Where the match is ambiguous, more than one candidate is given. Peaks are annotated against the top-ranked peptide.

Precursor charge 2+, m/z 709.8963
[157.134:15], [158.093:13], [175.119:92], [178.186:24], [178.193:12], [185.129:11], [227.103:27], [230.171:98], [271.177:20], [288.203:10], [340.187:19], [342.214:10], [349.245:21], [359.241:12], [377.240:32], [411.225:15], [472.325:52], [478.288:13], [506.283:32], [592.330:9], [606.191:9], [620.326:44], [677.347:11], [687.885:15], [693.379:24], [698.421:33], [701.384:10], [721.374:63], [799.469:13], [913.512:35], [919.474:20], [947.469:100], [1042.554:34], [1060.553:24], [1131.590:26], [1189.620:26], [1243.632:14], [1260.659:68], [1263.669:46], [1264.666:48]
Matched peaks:
175.12	y1
288.20	y2
359.24	y3
472.33	y4
698.42	y6
799.47	y7
913.51	y8
1042.55	y9
377.24	b1
506.28	b2
620.33	b3
721.37	b4
947.47	b6
1060.55	b7
1131.59	b8
158.09	y1-17
271.18	y2-17
342.21	y3-17
349.25	a1
478.29	a2
592.33	a3
693.38	a4
919.47	a6
701.38	p-17^2
157.13	internal IA-28
185.13	internal IA
227.10	internal PE
340.19	internal PEI
411.23	internal PEIA
230.17	tag ion
Suggested sequence: (+229.16)-FENTPEIAIR
Estimated confidence: 0.99
PTMs: a TMT 6/10/11-plex tag on the N-terminus | Precursor mass error: +0.9 ppm | Intensity explained: 77% | Precursor neutral mass: 1417.778 Da | Order not shown by the fragments: P5-E6

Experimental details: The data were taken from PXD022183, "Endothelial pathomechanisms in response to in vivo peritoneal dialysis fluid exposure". Derived from Homo sapiens. Digestion: trypsin. Instrument and fragmentation method: Q Exactive, HCD.